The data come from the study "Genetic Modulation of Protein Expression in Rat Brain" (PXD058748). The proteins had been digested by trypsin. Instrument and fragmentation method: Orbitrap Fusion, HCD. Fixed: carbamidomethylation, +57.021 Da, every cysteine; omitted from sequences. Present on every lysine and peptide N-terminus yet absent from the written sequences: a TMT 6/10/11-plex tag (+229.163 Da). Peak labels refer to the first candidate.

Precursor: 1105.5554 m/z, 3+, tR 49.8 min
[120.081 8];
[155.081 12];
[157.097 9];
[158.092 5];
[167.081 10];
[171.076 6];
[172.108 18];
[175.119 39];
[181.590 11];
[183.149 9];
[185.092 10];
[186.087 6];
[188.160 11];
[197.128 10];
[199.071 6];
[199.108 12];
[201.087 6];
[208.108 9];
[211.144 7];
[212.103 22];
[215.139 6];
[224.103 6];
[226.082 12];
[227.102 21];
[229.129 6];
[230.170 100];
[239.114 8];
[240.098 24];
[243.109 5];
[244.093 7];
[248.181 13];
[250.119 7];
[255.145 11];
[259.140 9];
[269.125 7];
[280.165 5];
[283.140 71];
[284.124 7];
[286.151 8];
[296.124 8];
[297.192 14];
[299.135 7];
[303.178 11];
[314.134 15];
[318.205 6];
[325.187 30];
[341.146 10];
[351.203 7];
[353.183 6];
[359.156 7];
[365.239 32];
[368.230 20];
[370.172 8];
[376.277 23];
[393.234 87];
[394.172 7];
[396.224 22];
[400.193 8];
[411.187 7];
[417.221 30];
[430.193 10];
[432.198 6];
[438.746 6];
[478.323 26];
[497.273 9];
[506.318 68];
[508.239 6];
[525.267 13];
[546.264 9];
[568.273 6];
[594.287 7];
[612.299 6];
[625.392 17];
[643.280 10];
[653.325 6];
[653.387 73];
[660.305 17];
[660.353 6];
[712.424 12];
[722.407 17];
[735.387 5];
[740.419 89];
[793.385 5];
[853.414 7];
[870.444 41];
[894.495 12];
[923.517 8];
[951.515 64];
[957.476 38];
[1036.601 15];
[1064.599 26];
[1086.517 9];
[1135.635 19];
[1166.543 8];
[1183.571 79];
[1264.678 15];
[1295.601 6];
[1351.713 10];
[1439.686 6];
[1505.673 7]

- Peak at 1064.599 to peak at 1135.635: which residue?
  Delta = 71.036; match: alanine (A) (residue mass 71.037).

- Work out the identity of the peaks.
  y1 = 175.119 | y2 = 303.178 | y3 = 417.221 | y4 = 546.264 | y5 = 660.305 | y7 = 870.444 | y8 = 957.476 | y9 = 1086.517 | y10 = 1183.571 | y12 = 1439.686 | b1 = 393.234 | b2 = 506.318 | b3 = 653.387 | b4 = 740.419 | b6 = 894.495 | b7 = 951.515 | b8 = 1064.599 | b9 = 1135.635 | b10 = 1264.678 | b11 = 1351.713 | y1-NH3 = 158.092 | y2-NH3 = 286.151 | y3-NH3 = 400.193 | y5-NH3 = 643.280 | y7-NH3 = 853.414 | y10-NH3 = 1166.543 | b4-H2O = 722.407 | a1 = 365.239 | a2 = 478.323 | a3 = 625.392 | a4 = 712.424 | a7 = 923.517 | a8 = 1036.601 | int. PG = 155.081 | int. SP-CO = 157.097 | int. SP-H2O = 167.081 | int. PL-CO = 183.149 | int. SP = 185.092 | int. GQ = 186.087 | int. PE-CO = 199.108 | int. AE = 201.087 | int. PL = 211.144 | int. PGG = 212.103 | int. NE-H2O = 226.082 | int. PE = 227.102 | int. NQ = 243.109 | int. NE = 244.093 | int. PGQ = 283.140 | int. ESP-H2O = 296.124 | int. SPGG = 299.135 | int. ESP = 314.134 | int. PLN = 325.187 | int. SPGQ = 370.172 | int. PGQL = 396.224 | int. PESP = 411.187 | int. PGQLE = 525.267 | int. PLNEN = 568.273 | int. PGQLEQ = 653.325 | imm F = 120.081 | intact tag = 230.170

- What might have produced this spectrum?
  YIFSPGGLAESPGQLEQQPESPLNENQR (confidence 0.99)

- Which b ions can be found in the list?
  b1, b2, b3, b4, b6, b7, b8, b9, b10 and b11.

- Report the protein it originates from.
  Tyrosine-protein kinase receptor TYRO3 (Tyro3, P55146), residues 839 to 866.